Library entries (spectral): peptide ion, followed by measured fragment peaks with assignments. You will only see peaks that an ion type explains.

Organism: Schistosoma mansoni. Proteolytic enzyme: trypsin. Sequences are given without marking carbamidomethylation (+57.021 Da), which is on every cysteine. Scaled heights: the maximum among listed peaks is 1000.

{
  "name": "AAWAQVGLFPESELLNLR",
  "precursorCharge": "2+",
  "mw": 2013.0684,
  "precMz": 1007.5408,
  "MZ": [159.092, 175.119, 288.203, 329.158, 386.181, 400.196, 443.178, 844.486, 1070.585, 1217.644, 1387.768, 1486.829],
  "rel_int": [729, 567, 153, 323, 87, 181, 82, 196, 1000, 193, 483, 107],
  "assignment": ["immonium W", "y1", "y2", "b3", "WAQ internal", "b4", "PESE internal", "y7", "y9", "y10", "y12", "y13"]
}
Assignment confidence: very strong